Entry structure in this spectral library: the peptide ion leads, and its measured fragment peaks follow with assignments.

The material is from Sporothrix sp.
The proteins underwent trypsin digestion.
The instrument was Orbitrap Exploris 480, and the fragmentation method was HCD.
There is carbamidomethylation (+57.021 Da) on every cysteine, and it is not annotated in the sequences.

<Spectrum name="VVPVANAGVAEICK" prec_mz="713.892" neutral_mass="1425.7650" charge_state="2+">
<mz>120.081 129.102 130.050 130.086 136.075 141.103 143.082 143.118 147.077 147.113 155.082 159.077 159.092 169.134 171.076 171.114 171.149 175.119 183.150 185.093 187.108 197.129 199.145 201.124 203.103 210.026 211.145 213.088 215.140 226.119 229.156 230.114 244.130 244.166 245.113 268.166 272.125 284.125 285.156 307.144 314.173 324.166 326.211 343.237 373.174 420.229 472.236 485.276 614.820 620.309 671.400 685.428 686.422 695.395 705.358 718.376 776.397 809.416 847.424 961.482 1032.516 1055.613 1228.646 1229.630</mz>
<ab>38 90 16 15 30 13 12 12 32 37 18 18 17 100 22 12 41 47 18 13 12 69 13 23 13 17 14 15 12 30 18 41 99 26 12 26 18 13 14 33 18 13 47 20 17 12 17 12 30 23 12 29 17 13 13 13 28 15 20 20 59 14 22 13</ab>
<ion>"" "y1-H2O" "" "y1-NH3" "" "" "" "" "" "y1" "" "" "" "" "" "" "a2" "" "" "" "" "" "b2" "" "" "" "" "" "" "" "" "" "" "" "" "internal PVA" "" "" "internal VAN" "y2" "internal AEI" "" "" "" "" "y3" "y9-H2O++" "" "y12++" "y5" "" "" "" "" "" "" "y7" "" "y8" "y9" "y10" "" "y12" ""</ion>
</Spectrum>
Reliability: 99%

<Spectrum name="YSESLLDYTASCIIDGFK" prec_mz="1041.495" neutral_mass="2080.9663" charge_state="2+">
<mz>120.081 129.102 136.076 147.113 173.128 183.150 184.073 199.072 201.123 217.081 223.108 226.118 229.118 230.113 233.093 234.145 244.093 244.130 251.103 254.150 286.103 301.151 304.115 312.156 346.177 351.204 357.177 362.134 367.233 380.146 383.227 399.184 414.236 444.210 449.163 466.230 467.167 497.274 534.252 535.239 552.267 562.248 579.316 596.339 679.341 847.428 852.433 939.462 948.477 949.484 1010.501 1111.539 1112.520 1113.500 1135.561 1235.595 1236.610 1274.612 1346.676 1389.636 1410.676 1465.715 1466.716 1502.722</mz>
<ab>40 37 100 34 31 15 15 15 38 20 24 34 15 19 26 18 24 14 34 20 22 82 25 18 15 38 15 31 15 15 15 30 20 15 29 39 19 34 16 15 28 21 39 16 17 21 22 36 14 17 56 67 35 20 22 15 23 60 15 92 19 25 37 62</ab>
<ion>"imm F" "y1-H2O" "imm Y" "y1" "internal SL-CO" "" "" "internal SE-H2O" "internal SL" "internal SE" "a2" "" "internal LD" "" "b2-H2O" "" "" "" "b2" "" "internal SES-H2O" "" "internal SES" "" "" "y3" "" "b3-H2O" "" "b3" "" "" "" "" "b4-H2O" "y4" "" "" "" "" "" "b5-H2O" "y5" "" "" "" "y7" "y8" "" "" "y9" "y10" "" "" "" "" "" "y11" "" "y12" "" "" "" "y13"</ion>
</Spectrum>
Reliability: 99%

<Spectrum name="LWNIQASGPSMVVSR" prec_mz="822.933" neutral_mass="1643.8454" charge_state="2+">
<mz>120.081 129.102 133.043 136.076 141.102 147.077 147.113 155.082 157.134 159.092 165.103 169.098 171.077 171.113 175.119 183.150 185.093 200.140 201.123 211.144 215.139 217.135 219.151 226.120 227.104 228.135 229.155 230.113 244.131 245.132 262.152 272.177 284.125 300.169 301.130 312.158 314.174 341.183 397.209 414.214 428.214 485.268 527.290 638.342 760.428 761.408 774.387 775.407 778.429 791.445 792.436 796.428 806.588 832.431 907.472 919.467 945.489 990.506 1029.493 1101.555 1102.540 1118.560 1231.655 1345.684</mz>
<ab>100 43 9 36 30 9 23 13 9 25 11 11 10 10 38 11 11 22 18 13 63 12 11 20 9 11 15 25 23 23 10 20 13 45 11 11 10 13 13 60 15 14 12 11 16 12 17 24 50 10 14 15 16 26 11 54 10 66 9 17 12 63 24 25</ab>
<ion>"" "" "" "" "" "" "" "" "" "imm W" "" "" "" "" "y1" "" "" "" "" "" "" "" "" "" "" "" "" "" "" "" "y2" "a2" "" "b2" "" "" "" "" "" "b3" "" "" "b4" "b5-NH3" "" "" "" "y7" "" "" "" "" "" "y8" "" "y9" "" "y10" "" "y11-NH3" "" "y11" "y12" "y13"</ion>
</Spectrum>
Reliability: 99%

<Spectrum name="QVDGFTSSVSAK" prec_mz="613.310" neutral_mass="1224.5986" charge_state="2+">
<mz>120.081 127.087 129.102 130.086 136.076 141.102 143.082 143.118 147.113 155.082 155.118 157.133 169.097 175.119 182.129 183.113 183.150 200.139 210.124 211.107 217.118 218.150 226.121 226.154 228.134 229.157 240.135 244.131 244.165 257.125 257.161 272.171 283.177 305.182 311.171 314.172 326.134 328.198 342.215 370.210 373.211 383.155 404.253 451.269 470.239 487.263 491.286 570.363 578.315 592.335 596.323 604.302 605.323 679.363 731.385 802.420 804.350 808.433 826.431 883.458 899.474 970.512 998.487 1041.552</mz>
<ab>45 10 72 18 11 8 14 24 35 10 11 8 20 20 33 76 8 68 14 25 22 15 10 10 16 14 9 12 66 56 17 12 31 36 35 31 18 25 17 11 13 21 9 8 10 13 12 10 29 24 10 35 64 52 36 10 8 9 10 23 100 19 57 18</ab>
<ion>"imm F" "" "y1-H2O" "y1-NH3" "" "" "" "" "y1" "" "" "" "" "" "" "" "" "a2" "b2-H2O" "b2-NH3" "" "y2" "" "" "b2" "" "" "" "" "" "" "" "" "y3" "" "" "b3-NH3" "" "" "" "" "b4-NH3" "y4" "" "" "" "y5" "" "y6" "" "" "parent-H2O++" "" "y7" "" "" "b8-H2O" "" "y8" "y9" "" "" "y10" ""</ion>
</Spectrum>
Reliability: 99%